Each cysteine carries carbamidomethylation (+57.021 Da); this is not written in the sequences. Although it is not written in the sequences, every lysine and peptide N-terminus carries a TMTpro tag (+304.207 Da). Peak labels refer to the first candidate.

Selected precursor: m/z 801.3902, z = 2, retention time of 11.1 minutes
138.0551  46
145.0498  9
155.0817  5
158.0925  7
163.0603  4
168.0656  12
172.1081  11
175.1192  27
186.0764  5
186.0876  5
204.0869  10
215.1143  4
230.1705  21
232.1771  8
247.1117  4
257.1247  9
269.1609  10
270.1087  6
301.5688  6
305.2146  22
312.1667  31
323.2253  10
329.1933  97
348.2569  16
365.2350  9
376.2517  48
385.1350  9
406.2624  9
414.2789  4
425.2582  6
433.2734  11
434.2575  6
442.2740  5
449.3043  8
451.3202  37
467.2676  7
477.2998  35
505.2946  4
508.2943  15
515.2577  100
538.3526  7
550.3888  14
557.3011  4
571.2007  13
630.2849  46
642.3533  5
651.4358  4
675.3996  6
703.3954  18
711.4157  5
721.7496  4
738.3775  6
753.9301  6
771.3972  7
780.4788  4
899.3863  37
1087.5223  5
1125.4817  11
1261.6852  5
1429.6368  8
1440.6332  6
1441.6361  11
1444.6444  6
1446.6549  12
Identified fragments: 155.0817 is PG internal; 158.0925 is y1-NH3; 175.1192 is y1; 215.1143 is y2-NH3; 270.1087 is PGD internal; 305.2146 is intact tag; 312.1667 is y3-NH3; 329.1933 is y3; 348.2569 is a1; 376.2517 is b1; 385.1350 is PGDD internal; 449.3043 is a2; 477.2998 is b2; 515.2577 is y5; 571.2007 is PGDDGE internal; 630.2849 is y6; 675.3996 is a4; 703.3954 is b4; 899.3863 is y9; 1087.5223 is b8; 1125.4817 is y11
Peptide candidates:
1. ATPEPGDDGEPGR (confidence 0.99)
Monoisotopic mass: 1600.7654 Da
Bond coverage: 7 of 12
From protein: Rho guanine nucleotide exchange factor 1 (Arhgef1, A0A0G2JU01)
Protein positions: 431-443
Order not fixed by the main ion series: P3-E4, P5-D7, G9-E10, P11-G12

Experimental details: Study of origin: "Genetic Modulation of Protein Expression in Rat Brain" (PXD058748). Sample source (organism): Rattus norvegicus. The sample: material: whole brain. Peptides were produced with trypsin as the protease. Instrument: Orbitrap Fusion; fragmentation: HCD.